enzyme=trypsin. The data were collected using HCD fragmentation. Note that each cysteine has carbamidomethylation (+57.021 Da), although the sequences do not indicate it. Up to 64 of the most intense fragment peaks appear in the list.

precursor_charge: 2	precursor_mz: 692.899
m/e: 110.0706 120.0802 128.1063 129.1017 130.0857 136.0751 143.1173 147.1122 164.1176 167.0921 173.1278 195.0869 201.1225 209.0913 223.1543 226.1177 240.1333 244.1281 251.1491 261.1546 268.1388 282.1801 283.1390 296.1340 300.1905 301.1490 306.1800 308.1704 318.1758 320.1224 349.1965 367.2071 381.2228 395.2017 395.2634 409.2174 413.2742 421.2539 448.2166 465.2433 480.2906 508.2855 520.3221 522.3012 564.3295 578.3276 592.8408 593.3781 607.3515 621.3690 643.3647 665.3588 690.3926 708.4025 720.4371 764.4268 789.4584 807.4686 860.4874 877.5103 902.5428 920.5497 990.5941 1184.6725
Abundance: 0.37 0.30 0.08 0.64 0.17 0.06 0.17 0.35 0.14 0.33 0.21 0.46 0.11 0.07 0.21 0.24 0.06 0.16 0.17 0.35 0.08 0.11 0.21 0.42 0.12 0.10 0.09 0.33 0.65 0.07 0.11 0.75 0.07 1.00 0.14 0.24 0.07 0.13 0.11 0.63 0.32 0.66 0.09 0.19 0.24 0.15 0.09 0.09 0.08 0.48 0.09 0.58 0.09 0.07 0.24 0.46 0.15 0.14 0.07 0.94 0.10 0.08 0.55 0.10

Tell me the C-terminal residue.
Lysine (K)

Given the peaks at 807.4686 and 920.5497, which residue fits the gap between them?
They sit 113.0811 apart, and that matches leucine or isoleucine (L/I) (residue mass 113.0841).

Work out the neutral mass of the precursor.
The neutral mass is 1383.783 Da, from (m/z − 1.00728) × 2.

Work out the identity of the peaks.
147.1122: y1
261.1546: y2
318.1758: y3
465.2433: y4
578.3276: y5
665.3588: y6
764.4268: y7
877.5103: y8
990.5941: y9
564.3295: y10++
1184.6725: y11
592.8408: y11++
643.3647: y12++
201.1225: b2
395.2017: b4
508.2855: b5
621.3690: b6
720.4371: b7
807.4686: b8
920.5497: b9
129.1017: y1-H2O
130.0857: y1-NH3
244.1281: y2-NH3
301.1490: y3-NH3
448.2166: y4-NH3
860.4874: y8-NH3
240.1333: b3-H2O
789.4584: b8-H2O
902.5428: b9-H2O
173.1278: a2
367.2071: a4
480.2906: a5
593.3781: a6
167.0921: internal GH-CO
195.0869: internal GH
223.1543: internal HI-CO
251.1491: internal HI
282.1801: internal LVS-H2O
296.1340: internal TGH
300.1905: internal LVS
308.1704: internal GHI
409.2174: internal TGHI
413.2742: internal ILVS
421.2539: internal GHIL
110.0706: H immonium
120.0802: F immonium

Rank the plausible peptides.
VTGHILVSLFGNK (confidence 0.99)

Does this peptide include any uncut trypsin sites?
None were missed.

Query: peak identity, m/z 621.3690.
At m/z 621.3690: b6, corresponding to the first 6 residues (VTGHIL), charge 1+.

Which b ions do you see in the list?
b2, b4, b5, b6, b7, b8 and b9.